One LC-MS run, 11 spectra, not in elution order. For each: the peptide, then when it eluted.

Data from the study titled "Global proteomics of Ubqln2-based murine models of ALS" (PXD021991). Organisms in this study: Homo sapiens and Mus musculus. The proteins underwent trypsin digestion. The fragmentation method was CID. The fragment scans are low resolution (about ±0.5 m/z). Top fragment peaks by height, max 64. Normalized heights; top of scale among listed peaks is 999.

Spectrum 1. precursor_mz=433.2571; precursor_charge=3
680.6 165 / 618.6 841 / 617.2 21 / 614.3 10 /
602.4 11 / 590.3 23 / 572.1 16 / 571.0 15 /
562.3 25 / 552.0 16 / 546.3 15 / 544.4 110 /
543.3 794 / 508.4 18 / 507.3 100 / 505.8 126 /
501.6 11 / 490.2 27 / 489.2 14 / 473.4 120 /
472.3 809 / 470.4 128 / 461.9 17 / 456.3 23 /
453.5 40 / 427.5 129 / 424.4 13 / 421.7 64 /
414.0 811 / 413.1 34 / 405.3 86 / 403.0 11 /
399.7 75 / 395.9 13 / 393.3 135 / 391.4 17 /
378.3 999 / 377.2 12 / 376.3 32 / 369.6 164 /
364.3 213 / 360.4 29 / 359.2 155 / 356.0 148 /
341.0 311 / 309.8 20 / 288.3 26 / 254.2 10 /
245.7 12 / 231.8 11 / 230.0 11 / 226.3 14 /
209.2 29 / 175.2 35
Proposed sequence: (+229.16)-YPQHALALR
How sure: high
Other possibilities: none in contention
Fragment matches: 175.2 (y1+), 288.3 (y2+), 341.0 (y6++), 359.2 (y3+), 360.4 (y3+ iso1), 378.3 (b4++), 393.3 (b1+), 414.0 (b5++), 427.5 (precursor-H2O+++), 453.5 (y8++), 470.4 (b6++), 472.3 (y4+), 473.4 (y4+ iso1), 490.2 (b2+), 505.8 (b7++), 543.3 (y5+), 544.4 (y5+ iso1), 562.3 (b8++), 590.3 (a3+), 618.6 (b3+), 680.6 (y6+)
Eluted at 53.8 min

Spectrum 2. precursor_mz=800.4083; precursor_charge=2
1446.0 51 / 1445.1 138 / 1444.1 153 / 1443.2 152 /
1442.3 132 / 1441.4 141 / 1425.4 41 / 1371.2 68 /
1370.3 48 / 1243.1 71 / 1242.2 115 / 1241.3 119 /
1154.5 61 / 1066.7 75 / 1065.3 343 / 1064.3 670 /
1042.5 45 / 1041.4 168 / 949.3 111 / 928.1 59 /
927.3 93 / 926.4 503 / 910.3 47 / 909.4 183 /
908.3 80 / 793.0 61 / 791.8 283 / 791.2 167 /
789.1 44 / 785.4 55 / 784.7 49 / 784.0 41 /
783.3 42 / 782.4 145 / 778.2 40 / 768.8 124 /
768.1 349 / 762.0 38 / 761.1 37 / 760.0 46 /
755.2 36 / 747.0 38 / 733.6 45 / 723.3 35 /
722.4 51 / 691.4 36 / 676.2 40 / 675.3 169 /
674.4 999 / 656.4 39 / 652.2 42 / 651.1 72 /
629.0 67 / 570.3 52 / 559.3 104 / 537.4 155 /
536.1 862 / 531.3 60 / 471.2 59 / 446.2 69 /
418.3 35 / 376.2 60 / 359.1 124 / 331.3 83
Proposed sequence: (+229.16)-ESLDQFDC(+57.02)K(+229.16)
How sure: high
Other possibilities: none in contention
Fragment matches: 359.1 (b1+), 376.2 (y1+), 418.3 (a2+), 446.2 (b2+), 531.3 (a3+), 536.1 (y2+), 559.3 (b3+), 651.1 (y3+), 656.4 (b4-H2O+), 674.4 (b4+), 675.3 (b4+ iso1), 785.4 (b5-NH3+), 791.2 (precursor-H2O++), 908.3 (y5-H2O+), 909.4 (y5-NH3+), 910.3 (y5-NH3+ iso1), 926.4 (y5+), 927.3 (y5+ iso1), 949.3 (b6+), 1041.4 (y6+), 1042.5 (y6+ iso1), 1064.3 (b7+), 1065.3 (b7+ iso1), 1154.5 (y7+), 1241.3 (y8+), 1242.2 (y8+ iso1)
Eluted at 77.5 min

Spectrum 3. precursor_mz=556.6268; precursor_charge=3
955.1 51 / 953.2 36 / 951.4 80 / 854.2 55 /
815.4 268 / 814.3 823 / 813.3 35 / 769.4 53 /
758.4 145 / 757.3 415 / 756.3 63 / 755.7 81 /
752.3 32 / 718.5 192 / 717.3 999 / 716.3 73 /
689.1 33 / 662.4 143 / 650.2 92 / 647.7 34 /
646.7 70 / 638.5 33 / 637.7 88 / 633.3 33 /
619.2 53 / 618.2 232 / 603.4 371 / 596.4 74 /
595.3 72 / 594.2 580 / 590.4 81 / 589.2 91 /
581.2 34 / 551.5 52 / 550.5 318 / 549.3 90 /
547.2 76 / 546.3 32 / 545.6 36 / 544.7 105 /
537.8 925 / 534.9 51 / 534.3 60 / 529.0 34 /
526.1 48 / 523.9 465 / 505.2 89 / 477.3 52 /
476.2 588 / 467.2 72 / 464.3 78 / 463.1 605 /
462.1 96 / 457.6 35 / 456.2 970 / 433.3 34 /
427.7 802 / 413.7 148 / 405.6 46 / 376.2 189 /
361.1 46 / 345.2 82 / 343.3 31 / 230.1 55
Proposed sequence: (+229.16)-DC(+57.02)IVHGYMSK(+229.16)
How sure: high
Other possibilities: none in contention
Fragment matches: 345.2 (b1+), 376.2 (y1+), 427.7 (b5++), 456.2 (b6++), 463.1 (y2+), 476.2 (y6++), 505.2 (b2+), 537.8 (b7++), 550.5 (precursor-H2O+++), 594.2 (y3+), 595.3 (y3+ iso1), 603.4 (b8++), 618.2 (b3+), 619.2 (b3+ iso1), 637.7 (b9-H2O++), 646.7 (b9++), 662.4 (y9++), 717.3 (b4+), 718.5 (b4+ iso1), 757.3 (y4+), 758.4 (y4+ iso1), 814.3 (y5+), 815.4 (y5+ iso1), 951.4 (y6+)
Eluted at 68.0 min

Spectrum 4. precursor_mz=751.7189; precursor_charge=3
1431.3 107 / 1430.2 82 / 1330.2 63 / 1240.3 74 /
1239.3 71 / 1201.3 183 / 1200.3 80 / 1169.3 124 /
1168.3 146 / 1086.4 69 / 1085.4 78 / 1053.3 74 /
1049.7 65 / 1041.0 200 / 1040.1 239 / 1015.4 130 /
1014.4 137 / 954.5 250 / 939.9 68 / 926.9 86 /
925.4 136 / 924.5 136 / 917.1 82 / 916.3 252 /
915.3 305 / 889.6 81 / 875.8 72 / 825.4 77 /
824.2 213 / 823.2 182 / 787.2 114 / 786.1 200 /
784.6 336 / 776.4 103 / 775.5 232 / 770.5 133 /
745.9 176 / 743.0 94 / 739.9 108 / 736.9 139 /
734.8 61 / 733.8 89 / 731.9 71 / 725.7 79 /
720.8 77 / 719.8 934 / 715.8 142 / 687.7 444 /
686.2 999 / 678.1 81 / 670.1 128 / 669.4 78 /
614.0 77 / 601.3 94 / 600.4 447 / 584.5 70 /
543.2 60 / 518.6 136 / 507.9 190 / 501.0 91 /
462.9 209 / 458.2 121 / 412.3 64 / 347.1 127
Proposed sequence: (+229.16)-ATVVWEVADETHPLEGDR
How sure: high
Other possibilities: none in contention
Fragment matches: 347.1 (y3+), 412.3 (y7++), 501.0 (b3+), 543.2 (b8++), 584.5 (y10++), 600.4 (b4+ or b9++), 670.1 (y12++), 686.2 (y6+), 715.8 (b11++), 745.9 (precursor-H2O+++), 784.6 (b12++), 786.1 (b5+), 787.2 (b5+ iso1), 823.2 (y7+), 889.6 (b14++), 915.3 (b6+), 924.5 (y8+), 926.9 (y16++), 954.5 (b15++), 1014.4 (b7+), 1040.1 (b17++), 1053.3 (y9+), 1085.4 (b8+), 1168.3 (y10+), 1169.3 (y10+ iso1), 1200.3 (b9+), 1239.3 (y11+)
Eluted at 129.3 min

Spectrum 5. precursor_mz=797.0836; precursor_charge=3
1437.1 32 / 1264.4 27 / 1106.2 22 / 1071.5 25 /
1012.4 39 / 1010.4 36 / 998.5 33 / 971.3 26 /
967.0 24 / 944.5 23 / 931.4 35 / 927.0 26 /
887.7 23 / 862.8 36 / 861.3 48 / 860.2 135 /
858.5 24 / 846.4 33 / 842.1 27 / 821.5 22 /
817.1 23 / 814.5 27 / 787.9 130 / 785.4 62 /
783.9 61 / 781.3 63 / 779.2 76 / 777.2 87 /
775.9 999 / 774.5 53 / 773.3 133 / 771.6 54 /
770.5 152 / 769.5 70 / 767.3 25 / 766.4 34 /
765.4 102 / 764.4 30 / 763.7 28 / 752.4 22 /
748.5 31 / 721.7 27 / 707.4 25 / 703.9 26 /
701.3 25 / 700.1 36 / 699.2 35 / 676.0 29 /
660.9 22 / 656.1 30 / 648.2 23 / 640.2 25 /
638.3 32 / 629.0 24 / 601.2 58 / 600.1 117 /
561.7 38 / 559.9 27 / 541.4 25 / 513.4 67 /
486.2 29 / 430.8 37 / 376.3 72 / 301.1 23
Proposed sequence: (+229.16)-DSEVLSPM(+15.99)ADESLAVSHK(+229.16)
How sure: high
Other possibilities: none in contention
Fragment matches: 376.3 (y1+), 513.4 (y2+), 600.1 (y3+), 601.2 (y3+ iso1), 765.4 (y12++), 770.5 (y5+), 771.6 (y5+ iso1), 773.3 (b5+), 774.5 (b5+ iso1), 860.2 (b6+), 861.3 (b6+ iso1)
Eluted at 96.7 min

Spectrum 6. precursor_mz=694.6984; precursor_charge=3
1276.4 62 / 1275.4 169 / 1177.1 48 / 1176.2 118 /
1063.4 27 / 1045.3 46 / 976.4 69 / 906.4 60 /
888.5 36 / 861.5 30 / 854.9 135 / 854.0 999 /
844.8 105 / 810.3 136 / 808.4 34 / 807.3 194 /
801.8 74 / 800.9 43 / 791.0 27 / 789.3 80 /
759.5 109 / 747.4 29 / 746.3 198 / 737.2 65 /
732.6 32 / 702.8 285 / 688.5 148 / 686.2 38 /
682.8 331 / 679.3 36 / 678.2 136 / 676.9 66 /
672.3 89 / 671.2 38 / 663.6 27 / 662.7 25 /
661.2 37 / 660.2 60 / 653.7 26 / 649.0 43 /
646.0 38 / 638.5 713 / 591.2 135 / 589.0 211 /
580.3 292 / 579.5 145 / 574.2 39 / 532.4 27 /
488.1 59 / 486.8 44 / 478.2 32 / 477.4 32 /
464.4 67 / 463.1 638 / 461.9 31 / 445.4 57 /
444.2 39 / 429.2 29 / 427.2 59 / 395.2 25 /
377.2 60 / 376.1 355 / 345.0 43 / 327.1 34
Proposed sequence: (+229.16)-EESLAGC(+57.02)SLVESQSK(+229.16)
How sure: high
Other possibilities: none in contention
Fragment matches: 376.1 (y1+), 377.2 (y1+ iso1), 463.1 (y2+), 488.1 (b2+), 574.2 (y3-NH3+), 589.0 (b9++), 591.2 (y3+), 638.5 (b10++), 678.2 (y4+), 679.3 (y4+ iso1), 702.8 (b11++), 746.3 (b12++), 759.5 (b5+), 807.3 (y5+), 808.4 (y5+ iso1), 810.3 (b13++), 844.8 (b14-H2O++), 854.0 (b14++), 906.4 (y6+), 976.4 (b7+), 1045.3 (b8-H2O+), 1063.4 (b8+), 1176.2 (b9+), 1177.1 (b9+ iso1), 1275.4 (b10+), 1276.4 (b10+ iso1)
Eluted at 87.4 min

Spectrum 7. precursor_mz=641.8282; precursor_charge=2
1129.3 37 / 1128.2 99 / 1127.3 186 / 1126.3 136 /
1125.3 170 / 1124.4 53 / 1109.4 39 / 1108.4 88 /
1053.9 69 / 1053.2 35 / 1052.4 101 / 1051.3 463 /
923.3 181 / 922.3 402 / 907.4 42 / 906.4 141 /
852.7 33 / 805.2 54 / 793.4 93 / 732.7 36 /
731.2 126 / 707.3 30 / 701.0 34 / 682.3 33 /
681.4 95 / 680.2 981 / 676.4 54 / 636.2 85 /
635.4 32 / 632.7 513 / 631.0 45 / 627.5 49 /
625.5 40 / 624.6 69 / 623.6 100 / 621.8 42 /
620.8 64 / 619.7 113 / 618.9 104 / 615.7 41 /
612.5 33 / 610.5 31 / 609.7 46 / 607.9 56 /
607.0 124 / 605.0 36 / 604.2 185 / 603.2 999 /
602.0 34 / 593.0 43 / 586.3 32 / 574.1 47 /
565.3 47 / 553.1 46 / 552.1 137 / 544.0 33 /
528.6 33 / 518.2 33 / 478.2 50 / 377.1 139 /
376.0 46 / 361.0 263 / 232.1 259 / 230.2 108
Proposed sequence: (+229.16)-FTSDLEEGR
How sure: high
Other possibilities: none in contention
Fragment matches: 232.1 (y2+), 361.0 (y3+), 377.1 (b1+), 478.2 (b2+), 603.2 (y5+), 604.2 (y5+ iso1), 632.7 (precursor-H2O++), 680.2 (b4+), 793.4 (b5+), 805.2 (y7+), 906.4 (y8+), 907.4 (y8+ iso1), 922.3 (b6+), 923.3 (b6+ iso1), 1051.3 (b7+), 1052.4 (b7+ iso1), 1108.4 (b8+), 1109.4 (b8+ iso1)
Eluted at 56.4 min

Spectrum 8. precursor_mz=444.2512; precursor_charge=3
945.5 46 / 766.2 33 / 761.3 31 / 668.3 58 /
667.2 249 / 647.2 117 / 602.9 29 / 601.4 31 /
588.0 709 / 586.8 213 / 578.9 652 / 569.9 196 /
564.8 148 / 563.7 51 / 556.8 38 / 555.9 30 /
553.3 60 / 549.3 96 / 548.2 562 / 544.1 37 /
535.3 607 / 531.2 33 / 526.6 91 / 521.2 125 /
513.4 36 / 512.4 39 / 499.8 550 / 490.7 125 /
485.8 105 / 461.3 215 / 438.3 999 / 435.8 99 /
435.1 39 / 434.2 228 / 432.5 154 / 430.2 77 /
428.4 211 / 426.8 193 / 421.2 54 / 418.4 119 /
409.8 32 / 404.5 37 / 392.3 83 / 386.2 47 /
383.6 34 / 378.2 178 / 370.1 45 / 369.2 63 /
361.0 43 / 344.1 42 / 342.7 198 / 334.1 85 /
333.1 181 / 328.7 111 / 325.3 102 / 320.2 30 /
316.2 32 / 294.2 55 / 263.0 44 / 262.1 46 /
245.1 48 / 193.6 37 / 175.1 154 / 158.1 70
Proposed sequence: (+229.16)-RPSNVSQASR
How sure: high
Other possibilities: none in contention
Fragment matches: 175.1 (y1+), 193.6 (b1++), 245.1 (y2-NH3+), 262.1 (y2+), 333.1 (y3+), 342.7 (b4++), 386.2 (b1+), 392.3 (b5++), 426.8 (b6-H2O++), 435.8 (b6++), 438.3 (precursor-H2O+++), 461.3 (y4+), 490.7 (b7-H2O++), 499.8 (b7++), 531.2 (y5-NH3+), 535.3 (b8++), 548.2 (y5+), 549.3 (y5+ iso1), 553.3 (b3-NH3+), 569.9 (b9-H2O++), 578.9 (b9++), 647.2 (y6+), 667.2 (b4-NH3+), 668.3 (b4-NH3+ iso1), 761.3 (y7+), 945.5 (y9+)
Eluted at 6.5 min

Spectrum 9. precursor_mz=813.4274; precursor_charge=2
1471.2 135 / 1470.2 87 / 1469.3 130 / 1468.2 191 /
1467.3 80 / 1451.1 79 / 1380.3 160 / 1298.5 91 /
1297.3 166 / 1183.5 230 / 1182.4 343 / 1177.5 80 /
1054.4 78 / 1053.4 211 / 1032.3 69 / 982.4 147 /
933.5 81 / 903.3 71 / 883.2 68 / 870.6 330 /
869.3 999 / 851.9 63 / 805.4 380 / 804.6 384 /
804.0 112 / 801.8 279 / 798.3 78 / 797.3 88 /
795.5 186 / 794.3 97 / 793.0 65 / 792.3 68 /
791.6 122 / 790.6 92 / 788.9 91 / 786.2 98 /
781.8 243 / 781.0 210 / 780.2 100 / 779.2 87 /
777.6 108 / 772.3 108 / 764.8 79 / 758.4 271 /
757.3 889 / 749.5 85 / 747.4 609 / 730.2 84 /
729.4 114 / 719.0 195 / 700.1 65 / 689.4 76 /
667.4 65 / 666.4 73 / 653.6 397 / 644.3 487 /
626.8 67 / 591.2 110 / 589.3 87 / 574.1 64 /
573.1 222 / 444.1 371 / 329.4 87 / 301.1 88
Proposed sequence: (+229.16)-VDEALPPNWEAR
How sure: high
Other possibilities: none in contention
Fragment matches: 301.1 (a1+), 444.1 (b2+), 573.1 (b3+), 574.1 (b3+ iso1), 644.3 (b4+), 729.4 (a5+), 757.3 (b5+), 758.4 (b5+ iso1), 772.3 (y6+), 804.6 (precursor-H2O++), 805.4 (precursor-NH3++), 869.3 (y7+), 933.5 (b7-H2O+), 982.4 (y8+), 1053.4 (y9+), 1054.4 (y9+ iso1), 1182.4 (y10+), 1183.5 (y10+ iso1), 1297.3 (y11+), 1298.5 (y11+ iso1)
Eluted at 100.1 min

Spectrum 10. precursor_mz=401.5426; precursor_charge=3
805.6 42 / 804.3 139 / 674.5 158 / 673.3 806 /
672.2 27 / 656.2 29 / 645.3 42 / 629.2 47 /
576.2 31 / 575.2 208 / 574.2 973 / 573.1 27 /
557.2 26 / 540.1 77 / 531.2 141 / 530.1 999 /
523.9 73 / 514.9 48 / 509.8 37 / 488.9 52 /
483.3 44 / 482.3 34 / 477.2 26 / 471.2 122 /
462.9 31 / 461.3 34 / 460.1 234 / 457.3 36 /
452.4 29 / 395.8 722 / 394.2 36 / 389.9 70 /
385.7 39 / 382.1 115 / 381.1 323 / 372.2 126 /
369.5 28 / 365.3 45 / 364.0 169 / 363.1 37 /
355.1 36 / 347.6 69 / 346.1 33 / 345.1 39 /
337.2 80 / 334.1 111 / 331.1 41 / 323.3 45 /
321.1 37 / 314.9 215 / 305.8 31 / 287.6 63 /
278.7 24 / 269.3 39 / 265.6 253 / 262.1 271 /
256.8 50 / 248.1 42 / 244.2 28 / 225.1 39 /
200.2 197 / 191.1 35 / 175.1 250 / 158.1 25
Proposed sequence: (+229.16)-TENVMHSR
How sure: high
Other possibilities: none in contention
Fragment matches: 175.1 (y1+), 200.2 (y3++), 262.1 (y2+), 265.6 (y4++), 314.9 (y5++), 331.1 (b1+), 337.2 (b4++), 372.2 (y6++), 381.1 (y3-H2O+), 395.8 (precursor-H2O+++), 460.1 (b2+), 461.3 (b2+ iso1), 471.2 (b6++), 530.1 (y4+), 531.2 (y4+ iso1), 557.2 (b3-NH3+), 574.2 (b3+), 575.2 (b3+ iso1), 629.2 (y5+), 673.3 (b4+), 674.5 (b4+ iso1), 804.3 (b5+)
Eluted at 11.3 min

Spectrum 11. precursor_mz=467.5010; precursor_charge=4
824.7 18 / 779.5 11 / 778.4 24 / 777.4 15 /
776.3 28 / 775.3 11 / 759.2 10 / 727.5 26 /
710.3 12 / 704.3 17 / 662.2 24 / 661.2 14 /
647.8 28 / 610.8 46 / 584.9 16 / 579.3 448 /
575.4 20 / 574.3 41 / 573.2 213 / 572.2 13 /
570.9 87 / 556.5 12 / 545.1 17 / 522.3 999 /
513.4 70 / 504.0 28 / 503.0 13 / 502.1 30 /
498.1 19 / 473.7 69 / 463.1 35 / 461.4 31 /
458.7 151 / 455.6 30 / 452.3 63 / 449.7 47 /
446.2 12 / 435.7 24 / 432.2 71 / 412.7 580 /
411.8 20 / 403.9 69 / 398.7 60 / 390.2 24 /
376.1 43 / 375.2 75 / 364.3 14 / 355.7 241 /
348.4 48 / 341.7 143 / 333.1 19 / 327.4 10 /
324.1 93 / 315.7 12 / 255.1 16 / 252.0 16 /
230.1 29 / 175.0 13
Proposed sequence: (+229.16)-ASNAHNPPSDRDK(+229.16)
How sure: high
Other possibilities: none in contention
Fragment matches: 324.1 (y3++), 355.7 (b5++), 412.7 (b6++), 461.4 (b7++), 473.7 (y6++), 502.1 (b3+), 503.0 (b3+ iso1), 522.3 (y7++), 573.2 (b4+), 574.3 (b4+ iso1), 579.3 (y8++), 610.8 (b10++), 647.8 (y9++)
Eluted at 9.4 min